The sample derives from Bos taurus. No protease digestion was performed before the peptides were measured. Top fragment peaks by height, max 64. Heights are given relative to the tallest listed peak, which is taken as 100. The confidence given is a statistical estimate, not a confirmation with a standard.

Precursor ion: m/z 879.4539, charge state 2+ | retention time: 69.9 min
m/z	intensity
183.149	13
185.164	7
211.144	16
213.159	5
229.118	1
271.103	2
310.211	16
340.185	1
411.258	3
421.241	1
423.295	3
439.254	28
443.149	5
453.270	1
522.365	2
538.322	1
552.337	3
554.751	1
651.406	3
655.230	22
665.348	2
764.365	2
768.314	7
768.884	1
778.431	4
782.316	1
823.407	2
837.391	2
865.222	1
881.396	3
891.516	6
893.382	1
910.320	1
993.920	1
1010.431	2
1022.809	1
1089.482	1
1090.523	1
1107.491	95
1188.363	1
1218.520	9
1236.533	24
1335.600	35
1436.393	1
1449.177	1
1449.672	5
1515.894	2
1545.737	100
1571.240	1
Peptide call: IVPIVEPEILPDGDHD
Reliability: 0.99
Mods: none | Molecular formula: C79H124N18O27 | Calculated monoisotopic mass: 1756.8883 Da | Explained intensity: 90% | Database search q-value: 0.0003 | Precursor neutral mass: 1756.893 Da
Fragment matches:
183.149	13	PI-CO internal
185.164	7	a2
211.144	16	PI internal
213.159	5	b2
229.118	1	VE internal
271.103	2	y2
310.211	16	b3
340.185	1	PEI internal
411.258	3	unknown
421.241	1	unknown
423.295	3	b4
439.254	28	PIVE internal
443.149	5	y4
453.270	1	PEIL internal
522.365	2	b5
538.322	1	unknown
552.337	3	unknown
554.751	1	unknown
651.406	3	b6
655.230	22	y6
665.348	2	PIVEPE internal
764.365	2	y14-H2O²⁺
768.314	7	y7
768.884	1	unknown
778.431	4	unknown
782.316	1	unknown
823.407	2	unknown
837.391	2	unknown
865.222	1	unknown
881.396	3	y8
891.516	6	unknown
893.382	1	unknown
910.320	1	unknown
993.920	1	unknown
1010.431	2	y9
1022.809	1	unknown
1089.482	1	y10-H2O
1090.523	1	unknown
1107.491	95	y10
1188.363	1	unknown
1218.520	9	y11-H2O
1236.533	24	y11
1335.600	35	y12
1436.393	1	unknown
1449.177	1	unknown
1449.672	5	unknown
1515.894	2	unknown
1545.737	100	y14
1571.240	1	unknown